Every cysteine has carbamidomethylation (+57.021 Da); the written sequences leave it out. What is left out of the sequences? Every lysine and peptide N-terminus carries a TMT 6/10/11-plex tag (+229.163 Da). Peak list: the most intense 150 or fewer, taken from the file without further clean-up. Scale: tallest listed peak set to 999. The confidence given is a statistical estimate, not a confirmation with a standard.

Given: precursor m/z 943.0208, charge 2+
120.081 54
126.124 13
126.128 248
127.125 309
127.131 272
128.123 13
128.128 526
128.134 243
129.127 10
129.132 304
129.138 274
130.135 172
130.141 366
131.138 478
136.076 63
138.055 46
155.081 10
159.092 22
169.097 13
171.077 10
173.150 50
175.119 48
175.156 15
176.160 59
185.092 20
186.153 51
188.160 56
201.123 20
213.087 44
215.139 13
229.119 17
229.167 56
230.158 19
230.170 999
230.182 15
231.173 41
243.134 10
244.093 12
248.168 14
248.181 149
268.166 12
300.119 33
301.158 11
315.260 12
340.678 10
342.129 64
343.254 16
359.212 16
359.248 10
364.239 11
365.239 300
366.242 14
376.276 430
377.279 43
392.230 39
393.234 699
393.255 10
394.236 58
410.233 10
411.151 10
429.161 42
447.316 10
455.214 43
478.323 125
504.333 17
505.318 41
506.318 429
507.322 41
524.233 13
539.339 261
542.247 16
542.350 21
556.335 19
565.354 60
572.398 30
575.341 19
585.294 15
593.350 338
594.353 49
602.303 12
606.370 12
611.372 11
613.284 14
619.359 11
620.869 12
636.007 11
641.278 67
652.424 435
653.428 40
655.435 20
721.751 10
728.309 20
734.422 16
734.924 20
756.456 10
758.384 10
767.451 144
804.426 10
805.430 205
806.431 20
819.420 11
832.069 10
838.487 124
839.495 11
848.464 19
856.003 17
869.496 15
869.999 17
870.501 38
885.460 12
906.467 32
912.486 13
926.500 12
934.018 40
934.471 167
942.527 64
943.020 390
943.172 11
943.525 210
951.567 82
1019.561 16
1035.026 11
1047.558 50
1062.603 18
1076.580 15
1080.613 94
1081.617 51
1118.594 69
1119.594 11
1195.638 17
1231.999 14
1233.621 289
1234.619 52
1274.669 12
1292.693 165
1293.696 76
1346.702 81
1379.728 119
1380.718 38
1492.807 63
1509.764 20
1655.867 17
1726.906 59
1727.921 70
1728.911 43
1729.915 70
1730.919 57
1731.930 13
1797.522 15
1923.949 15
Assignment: YISPDQ[+0.9840]LADLYK
Confidence: 99%
Modified residues: deamidation on Q6
Matched intensity: 84%
From protein: Alpha-enolase (ENO1, P06733)
Protein positions: 270-281
Species: Homo sapiens
Measured neutral mass: 1884.027 Da
Peak annotations: y(1) +K = 376.276 | y(2) +Y = 539.339 | y(3) +L = 652.424 | y(4) +D = 767.451 | y(5) +A = 838.487 | y(6) +L = 951.567 | y(7) +Q[+0.9840] = 1080.613 | y(8) +D = 1195.638 | y(9) +P = 1292.693 | y(10) +S = 1379.728 | y(11) +I = 1492.807 | b(1) +Y = 393.234 | b(2) +I = 506.318 | b(3) +S = 593.350 | b(5) +PD = 805.430 | b(6) +Q[+0.9840] = 934.471 | b(7) +L = 1047.558 | b(8) +A = 1118.594 | b(9) +D = 1233.621 | b(10) +L = 1346.702 | b(11) +Y = 1509.764 | y(1)-NH3 = 359.248 | y(7)-H2O = 1062.603 | b(3)-H2O = 575.341 | a(1) = 365.239 | a(2) = 478.323 | a(3) = 565.354 | a(7) = 1019.561 | p-H2O++ = 934.018 | p++ = 943.020 | internal-SP = 185.092 | internal-IS = 201.123 | internal-PD = 213.087 | internal-Q[+0.9840]L-CO = 215.139 | internal-DL = 229.119 | internal-Q[+0.9840]L = 243.134 | internal-SPD = 300.119 | internal-PDQ[+0.9840] = 342.129 | internal-SPDQ[+0.9840] = 429.161 | internal-PDQ[+0.9840]L = 455.214 | internal-PDQ[+0.9840]LAD = 641.278 | imm(Y) = 136.076 | whole tag = 230.170 | tag reporter = 126.124 | tag reporter = 126.128 | tag reporter = 127.125 | tag reporter = 127.131 | tag reporter = 128.123 | tag reporter = 128.128 | tag reporter = 128.134 | tag reporter = 129.127 | tag reporter = 129.132 | tag reporter = 129.138 | tag reporter = 130.135 | tag reporter = 130.141 | tag reporter = 131.138 | whole tag M+1 = 231.173 | a(1) M+1 = 366.242 | y(1) M+1 = 377.279 | b(1) M+1 = 394.236 | b(2) M+1 = 507.322 | b(3) M+1 = 594.353 | y(3) M+1 = 653.428 | b(5) M+1 = 806.431 | y(5) M+1 = 839.495 | p++ M+1 = 943.525 | y(7) M+1 = 1081.617 | b(8) M+1 = 1119.594 | b(9) M+1 = 1234.619 | y(9) M+1 = 1293.696

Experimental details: Derived from Homo sapiens. The sample: material: lung tissue; clinical group: never-smoker lung adenocarcinoma without EGFR or ALK alteration; extract: tryptic peptides, high-pH reversed-phase fraction, global proteome; fraction: 18. The peptides come from proteins digested with trypsin. Fragmentation by HCD; spectra measured on Q Exactive.